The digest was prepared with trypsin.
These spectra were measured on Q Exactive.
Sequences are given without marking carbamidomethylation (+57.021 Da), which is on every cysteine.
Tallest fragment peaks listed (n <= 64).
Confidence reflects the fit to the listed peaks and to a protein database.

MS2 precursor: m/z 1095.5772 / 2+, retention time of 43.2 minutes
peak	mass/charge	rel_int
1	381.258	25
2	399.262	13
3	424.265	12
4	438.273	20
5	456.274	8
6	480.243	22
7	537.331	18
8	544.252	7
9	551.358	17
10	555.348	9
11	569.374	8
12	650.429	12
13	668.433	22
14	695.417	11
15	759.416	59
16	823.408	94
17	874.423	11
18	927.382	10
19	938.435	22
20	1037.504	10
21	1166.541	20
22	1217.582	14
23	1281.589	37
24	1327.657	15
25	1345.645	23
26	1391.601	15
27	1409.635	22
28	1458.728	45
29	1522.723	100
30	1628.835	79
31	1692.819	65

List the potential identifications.
VLSVVGILQDEVDPM[+15.9949]VSVM[+15.9949]K
Estimated probability: 0.99

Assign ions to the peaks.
{"399.262": "b4", "480.243": "y4", "537.331": "b6-H2O", "555.348": "b6", "650.429": "b7-H2O", "668.433": "b7", "823.408": "y7", "938.435": "y8", "1037.504": "y9", "1166.541": "y10", "1217.582": "y11-CH4SO", "1281.589": "y11", "1391.601": "y12-H2O", "1409.635": "y12", "1458.728": "y13-CH4SO", "1522.723": "y13", "1628.835": "y15-CH4SO", "1692.819": "y15"}

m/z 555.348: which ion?
m/z 555.348 corresponds to b6, i.e. the first 6 residues (VLSVVG), charge 1+.

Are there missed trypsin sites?
No missed sites.